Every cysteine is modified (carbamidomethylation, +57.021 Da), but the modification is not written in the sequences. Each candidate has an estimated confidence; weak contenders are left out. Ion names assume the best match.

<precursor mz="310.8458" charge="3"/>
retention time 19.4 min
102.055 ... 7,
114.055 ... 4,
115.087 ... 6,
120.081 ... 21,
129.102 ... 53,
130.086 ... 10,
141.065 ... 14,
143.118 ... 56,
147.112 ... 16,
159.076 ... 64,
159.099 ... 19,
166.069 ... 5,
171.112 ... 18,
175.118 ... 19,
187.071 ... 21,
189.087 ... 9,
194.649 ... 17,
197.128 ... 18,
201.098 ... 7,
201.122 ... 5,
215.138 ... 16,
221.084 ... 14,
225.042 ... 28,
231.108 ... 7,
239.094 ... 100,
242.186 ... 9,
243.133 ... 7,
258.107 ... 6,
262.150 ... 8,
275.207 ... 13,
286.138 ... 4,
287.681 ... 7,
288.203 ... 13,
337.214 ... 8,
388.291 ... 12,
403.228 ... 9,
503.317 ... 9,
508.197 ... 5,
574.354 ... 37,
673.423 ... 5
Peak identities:
| m/z | ion |
|---|---|
| 147.112 | y1 +K |
| 275.207 | y2 +K |
| 388.291 | y3 +L |
| 194.649 | y3++ |
| 503.317 | y4 +D |
| 574.354 | y5 +A |
| 287.681 | y5++ |
| 673.423 | y6 +V |
| 337.214 | y6++ |
| 187.071 | b2 +DA |
| 258.107 | b3 +A |
| 129.102 | y1-H2O |
| 130.086 | y1-NH3 |
| 159.076 | a2 |
| 286.138 | int VAD |
Putative peptide: DAAVADLKK
Est. probability: 0.99
Not ruled out: none close
Modified residues: none
Precursor error: -2.8 ppm
Intensity explained: 40%
Backbone bonds with an ion: 7 of 8
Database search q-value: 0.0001
Source protein: HpcH/HpaI aldolase/citrate lyase domain-containing protein (AXG93_3017s1370, A0A176WJJ7)
Location: 353-361
Protein's organism: Marchantia polymorpha

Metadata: Organism: Marchantia polymorpha. Conditions of this sample: run type: fraction series; material: thallus with rhizoids; pooled conditions: Tak-1, Tak-2, Mpfer-1, Mpmri-1; extract: strong cation exchange fractionation; fraction: SCX fraction 5. The protease used was trypsin. MS2 spectra: HCD, acquired on Q Exactive Plus.